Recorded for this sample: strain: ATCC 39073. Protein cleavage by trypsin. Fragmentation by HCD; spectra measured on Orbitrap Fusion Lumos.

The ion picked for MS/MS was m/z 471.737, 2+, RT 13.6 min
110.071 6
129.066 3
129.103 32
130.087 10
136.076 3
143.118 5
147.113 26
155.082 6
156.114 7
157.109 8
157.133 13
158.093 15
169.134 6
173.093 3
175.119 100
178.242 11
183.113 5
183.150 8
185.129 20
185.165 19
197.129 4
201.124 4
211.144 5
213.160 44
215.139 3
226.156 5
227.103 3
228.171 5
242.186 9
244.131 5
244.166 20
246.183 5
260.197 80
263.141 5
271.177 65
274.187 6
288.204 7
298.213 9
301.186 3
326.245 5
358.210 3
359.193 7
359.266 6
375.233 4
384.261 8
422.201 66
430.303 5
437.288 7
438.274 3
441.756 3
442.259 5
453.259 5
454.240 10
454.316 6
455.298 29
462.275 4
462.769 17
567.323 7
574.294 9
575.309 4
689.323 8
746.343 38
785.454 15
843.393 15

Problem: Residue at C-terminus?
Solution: Arginine (R)

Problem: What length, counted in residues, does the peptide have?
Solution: Length: 9 residues.

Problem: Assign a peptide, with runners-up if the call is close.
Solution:
1) VPGDNGEVR (very strong)

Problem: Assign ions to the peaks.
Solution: y1 at 175.119; y8^2+ at 422.201; y7 at 746.343; y8 at 843.393; y1-NH3 at 158.093; y5 at 574.294; y1-H2O at 157.109; y6 at 689.323; y2 at 274.187; a2 at 169.134; a3 at 226.156; b2 at 197.129

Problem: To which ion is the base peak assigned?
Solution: m/z 175.119 = y1; the last residue (R), charge 1+.